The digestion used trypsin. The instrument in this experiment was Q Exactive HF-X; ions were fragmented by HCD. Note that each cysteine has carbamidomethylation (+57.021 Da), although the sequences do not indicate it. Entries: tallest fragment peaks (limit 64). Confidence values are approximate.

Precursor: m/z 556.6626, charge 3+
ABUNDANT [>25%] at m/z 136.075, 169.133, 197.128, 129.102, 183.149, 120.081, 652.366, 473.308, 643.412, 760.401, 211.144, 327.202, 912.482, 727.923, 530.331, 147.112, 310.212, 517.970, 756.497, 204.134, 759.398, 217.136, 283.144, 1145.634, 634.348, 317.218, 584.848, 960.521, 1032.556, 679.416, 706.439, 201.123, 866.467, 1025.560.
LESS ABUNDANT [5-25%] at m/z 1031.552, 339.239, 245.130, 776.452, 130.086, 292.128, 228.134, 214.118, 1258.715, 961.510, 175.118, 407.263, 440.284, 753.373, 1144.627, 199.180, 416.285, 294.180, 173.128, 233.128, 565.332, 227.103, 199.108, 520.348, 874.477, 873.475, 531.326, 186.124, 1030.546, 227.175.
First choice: KPLPESPYLINVLGK
Probability: 99%
PTMs: none | Error: +0.1 ppm | Intensity explained: 36% | Termini: one end was not made by the enzyme | Residues whose order the peaks leave open: K1-L3, P4-E5, P7-Y8
Peak identities: 136.08: immonium Y | 129.10: y1-H2O | 652.37: b6 | 643.41: y6 | 327.20: internal INV | 912.48: b8 | 530.33: y5 | 147.11: y1 | 756.50: y7 | 204.13: y2 | 634.35: b6-H2O | 317.22: y3 | 1025.56: b9 | 339.24: b3 | 130.09: y1-NH3 | 440.28: internal LINV | 416.29: y4 | 565.33: b5 | 186.12: y2-H2O